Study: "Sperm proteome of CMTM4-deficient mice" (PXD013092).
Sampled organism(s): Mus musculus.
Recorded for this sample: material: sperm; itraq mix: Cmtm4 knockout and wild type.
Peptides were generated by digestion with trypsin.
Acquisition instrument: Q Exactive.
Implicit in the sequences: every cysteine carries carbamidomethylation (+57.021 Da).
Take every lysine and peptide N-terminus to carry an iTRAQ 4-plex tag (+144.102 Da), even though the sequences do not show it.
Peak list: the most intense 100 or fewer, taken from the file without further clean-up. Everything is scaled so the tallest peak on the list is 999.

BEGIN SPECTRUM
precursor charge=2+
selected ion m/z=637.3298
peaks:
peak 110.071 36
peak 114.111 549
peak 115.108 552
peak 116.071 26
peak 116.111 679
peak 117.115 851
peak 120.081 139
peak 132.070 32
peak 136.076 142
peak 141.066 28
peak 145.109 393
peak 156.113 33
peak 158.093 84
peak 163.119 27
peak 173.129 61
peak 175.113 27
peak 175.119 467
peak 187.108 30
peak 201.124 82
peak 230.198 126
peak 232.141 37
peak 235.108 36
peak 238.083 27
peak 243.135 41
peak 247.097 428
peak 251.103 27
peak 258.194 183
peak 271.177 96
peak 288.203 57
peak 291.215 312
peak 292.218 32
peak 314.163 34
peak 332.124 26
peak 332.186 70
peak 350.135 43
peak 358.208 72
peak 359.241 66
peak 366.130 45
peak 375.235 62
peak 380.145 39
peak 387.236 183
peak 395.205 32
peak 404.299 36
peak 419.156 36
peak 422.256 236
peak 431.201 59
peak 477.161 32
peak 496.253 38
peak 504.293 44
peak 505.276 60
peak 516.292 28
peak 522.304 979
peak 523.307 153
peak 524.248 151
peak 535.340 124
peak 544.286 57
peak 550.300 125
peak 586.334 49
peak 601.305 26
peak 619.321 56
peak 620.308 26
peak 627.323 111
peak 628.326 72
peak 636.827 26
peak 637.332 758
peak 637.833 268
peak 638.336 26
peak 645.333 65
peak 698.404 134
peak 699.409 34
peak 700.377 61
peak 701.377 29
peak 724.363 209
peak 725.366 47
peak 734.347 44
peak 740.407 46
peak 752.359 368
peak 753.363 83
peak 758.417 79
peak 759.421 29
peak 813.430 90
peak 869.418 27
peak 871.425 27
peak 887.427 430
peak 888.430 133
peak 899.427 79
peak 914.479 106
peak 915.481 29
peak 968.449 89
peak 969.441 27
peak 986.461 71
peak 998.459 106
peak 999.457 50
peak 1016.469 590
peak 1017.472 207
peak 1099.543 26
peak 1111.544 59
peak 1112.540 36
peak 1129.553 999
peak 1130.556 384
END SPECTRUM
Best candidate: LEYSDFSIR - secure
PTMs: only the fixed ones | Formula: C55[13C]3H88N13[15N]O18 | Calculated mass: 1272.6472 Da | Explained intensity: 69% | Cleavages seen: 7 of 8 | From protein: Acylphosphatase-2 (Acyp2, P56375) | Species: Mus musculus | Precursor neutral mass: 1272.645 Da | Order taken from the database: S4-D5
Assignments: 522.304 is y4+ | 117.115 is reporter | 637.332 is p++ | 116.111 is reporter | 1016.469 is y8+ | 115.108 is reporter | 114.111 is reporter | 175.119 is y1+ | 887.427 is y7+ | 145.109 is whole tag | 752.359 is b5+ | 637.833 is p++ isotope | 724.363 is y6+ | 1017.472 is y8+ isotope | 387.236 is b2+ | 258.194 is b1+ | 523.307 is y4+ isotope | 136.076 is immonium Y | 120.081 is immonium F | 888.430 is y7+ isotope | 230.198 is a1+ | 550.300 is b3+ | 998.459 is y8-H2O+ | 271.177 is y2-NH3+ | 968.449 is b7-H2O+ | 158.093 is y1-NH3+ | 753.363 is b5+ isotope | 201.124 is int(SI) | 899.427 is b6+ | 358.208 is y3-NH3+ | 986.461 is b7+ | 359.241 is a2+ | 375.235 is y3+ | 173.129 is int(SI-CO) | 505.276 is y4-NH3+ | 288.203 is y2+ | 619.321 is b4-H2O+ | 999.457 is y8-H2O+ isotope | 725.366 is y6+ isotope | 366.130 is int(YSD) | 504.293 is y4-H2O+ | 734.347 is b5-H2O+ | 350.135 is int(SDF) | 380.145 is int(EYS) | 235.108 is int(FS) | 251.103 is int(YS) | 869.418 is y7-H2O+ | 1099.543 is b8+ | 620.308 is y5-NH3+ | 638.336 is p++ 2nd isotope | 332.124 is int(SDF-H2O)